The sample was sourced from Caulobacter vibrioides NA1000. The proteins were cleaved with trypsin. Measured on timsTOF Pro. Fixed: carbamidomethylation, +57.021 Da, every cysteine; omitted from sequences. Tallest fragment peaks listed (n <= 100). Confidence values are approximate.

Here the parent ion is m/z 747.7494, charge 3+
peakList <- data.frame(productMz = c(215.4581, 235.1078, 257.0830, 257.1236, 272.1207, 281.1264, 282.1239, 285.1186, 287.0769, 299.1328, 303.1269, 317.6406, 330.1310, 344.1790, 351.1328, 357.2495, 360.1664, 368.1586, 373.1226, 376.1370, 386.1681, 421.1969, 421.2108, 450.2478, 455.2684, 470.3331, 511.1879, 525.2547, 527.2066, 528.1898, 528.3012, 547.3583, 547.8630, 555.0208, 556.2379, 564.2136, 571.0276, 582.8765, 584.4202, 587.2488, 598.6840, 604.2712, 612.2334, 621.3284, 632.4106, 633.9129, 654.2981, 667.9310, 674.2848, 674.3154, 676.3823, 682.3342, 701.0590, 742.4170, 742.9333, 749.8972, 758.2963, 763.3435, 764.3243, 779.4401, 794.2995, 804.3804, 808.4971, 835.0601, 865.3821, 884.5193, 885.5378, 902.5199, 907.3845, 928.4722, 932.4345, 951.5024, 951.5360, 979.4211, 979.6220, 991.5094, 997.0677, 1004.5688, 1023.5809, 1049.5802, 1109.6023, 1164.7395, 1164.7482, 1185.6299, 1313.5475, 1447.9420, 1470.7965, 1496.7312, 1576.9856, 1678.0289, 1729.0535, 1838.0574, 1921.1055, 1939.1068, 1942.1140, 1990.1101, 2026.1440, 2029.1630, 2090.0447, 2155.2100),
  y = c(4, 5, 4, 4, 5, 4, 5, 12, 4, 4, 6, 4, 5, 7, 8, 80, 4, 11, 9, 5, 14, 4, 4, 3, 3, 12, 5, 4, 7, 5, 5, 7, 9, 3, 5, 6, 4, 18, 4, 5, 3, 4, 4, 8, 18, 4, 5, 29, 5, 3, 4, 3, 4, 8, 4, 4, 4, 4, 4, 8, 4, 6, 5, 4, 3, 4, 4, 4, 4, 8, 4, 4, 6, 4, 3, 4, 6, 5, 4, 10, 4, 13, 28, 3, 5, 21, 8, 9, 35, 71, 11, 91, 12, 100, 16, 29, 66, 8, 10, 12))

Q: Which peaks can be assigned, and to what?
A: [(285.1186, "b4-H2O"), (303.1269, "b4"), (344.1790, "TEL internal"), (357.2495, "y3"), (386.1681, "b5-H2O"), (470.3331, "y4"), (547.3583, "y10++"), (547.8630, "y10++ isotope"), (564.2136, "b6"), (582.8765, "y11++"), (632.4106, "y12++"), (667.9310, "y13++"), (794.2995, "b8"), (907.3845, "b9"), (1004.5688, "y19-H2O++"), (1164.7482, "y11"), (1447.9420, "y14"), (1576.9856, "y15"), (1678.0289, "y16"), (1838.0574, "y17"), (1921.1055, "y18-H2O"), (1939.1068, "y18"), (2026.1440, "y19")]

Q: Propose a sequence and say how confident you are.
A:
- SGASTCTELAVAGRPSILIPLK, 0.99

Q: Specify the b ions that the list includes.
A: b4, b6, b8 and b9.

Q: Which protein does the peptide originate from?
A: UDP-N-acetylglucosamine--N-acetylmuramyl-(pentapeptide) pyrophosphoryl-undecaprenol N-acetylglucosamine transferase (murG, B8H091), residues 265 to 286.

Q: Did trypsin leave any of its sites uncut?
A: Missed sites: 0.